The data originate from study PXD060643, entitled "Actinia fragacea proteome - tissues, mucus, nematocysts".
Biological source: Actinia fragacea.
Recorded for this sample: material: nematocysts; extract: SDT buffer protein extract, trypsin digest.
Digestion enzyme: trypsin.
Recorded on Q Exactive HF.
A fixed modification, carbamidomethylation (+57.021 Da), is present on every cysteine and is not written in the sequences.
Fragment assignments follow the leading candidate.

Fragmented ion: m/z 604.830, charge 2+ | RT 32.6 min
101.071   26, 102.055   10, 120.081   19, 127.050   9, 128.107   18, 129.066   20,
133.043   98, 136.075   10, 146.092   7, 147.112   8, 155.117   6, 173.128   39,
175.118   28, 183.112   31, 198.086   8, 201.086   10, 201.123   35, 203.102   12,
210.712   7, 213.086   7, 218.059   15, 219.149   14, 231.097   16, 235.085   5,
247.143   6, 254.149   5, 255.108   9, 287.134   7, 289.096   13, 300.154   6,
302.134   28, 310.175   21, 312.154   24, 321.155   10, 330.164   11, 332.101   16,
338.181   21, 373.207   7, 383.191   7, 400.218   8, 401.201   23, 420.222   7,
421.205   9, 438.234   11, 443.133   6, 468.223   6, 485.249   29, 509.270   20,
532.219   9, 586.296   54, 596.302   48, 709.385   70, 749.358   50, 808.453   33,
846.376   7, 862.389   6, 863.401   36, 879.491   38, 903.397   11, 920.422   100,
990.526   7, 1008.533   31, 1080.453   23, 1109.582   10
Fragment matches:
y1 +K 147.112
y2 +Y 310.175
y3 +Q 438.234
y4 +A 509.270
y5 +S 596.302
y6 +L 709.385
y7 +V 808.453
y8 +A 879.491
y9 +E 1008.533
y10 +T 1109.582
b2 +VT 201.123
b3 +E 330.164
b4 +A 401.201
y3-H2O 420.222
y3-NH3 421.205
y9-H2O 990.526
b2-H2O 183.112
b3-H2O 312.154
b4-H2O 383.191
a2 173.128
a4 373.207
int. SAQ 287.134
int. EAV 300.154
int. TEA 302.134
int. LSAQ 400.218
immonium Q 101.071
immonium E 102.055
immonium Y 136.075
Peptide matches:
* VTEAVLSAQYK	99%
Modified residues: none; Monoisotopic mass: 1207.6449 Da; Backbone bonds with an ion: 10 of 10; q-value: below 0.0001; From protein: Fructose-bisphosphate aldolase (LOC116288771, A0A6P8H7K2)